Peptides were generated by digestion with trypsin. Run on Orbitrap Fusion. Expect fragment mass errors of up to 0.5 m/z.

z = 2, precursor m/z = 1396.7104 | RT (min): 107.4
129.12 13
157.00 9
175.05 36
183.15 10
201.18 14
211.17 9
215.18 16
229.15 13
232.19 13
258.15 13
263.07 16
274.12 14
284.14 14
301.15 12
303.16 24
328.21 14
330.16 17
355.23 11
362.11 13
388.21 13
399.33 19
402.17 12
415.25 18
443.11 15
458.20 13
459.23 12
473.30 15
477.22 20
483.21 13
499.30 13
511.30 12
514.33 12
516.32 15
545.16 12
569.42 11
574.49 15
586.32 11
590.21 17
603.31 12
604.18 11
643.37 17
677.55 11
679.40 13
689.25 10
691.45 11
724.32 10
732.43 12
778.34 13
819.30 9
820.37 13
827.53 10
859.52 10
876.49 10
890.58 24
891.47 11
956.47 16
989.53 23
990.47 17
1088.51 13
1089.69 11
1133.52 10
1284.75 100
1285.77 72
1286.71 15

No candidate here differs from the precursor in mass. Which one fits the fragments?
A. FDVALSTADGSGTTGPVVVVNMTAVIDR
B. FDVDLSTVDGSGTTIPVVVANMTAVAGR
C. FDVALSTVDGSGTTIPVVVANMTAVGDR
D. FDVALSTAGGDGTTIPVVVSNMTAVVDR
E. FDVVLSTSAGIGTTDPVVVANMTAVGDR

B

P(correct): 0.99
Fragment matches:
175.05	y(1)+
232.19	y(2)+
263.07	b(2)+
303.16	y(3)+
362.11	b(3)+
402.17	y(4)+
473.30	y(5)+
477.22	b(4)+
574.49	y(6)+
590.21	b(5)+
778.34	b(7)+
819.30	y(8)+
859.52	b(8)-H2O+
890.58	y(9)+
891.47	y(9)+ iso1
989.53	y(10)+
990.47	y(10)+ iso1
1088.51	y(11)+
1284.75	y(13)+
1285.77	y(13)+ iso1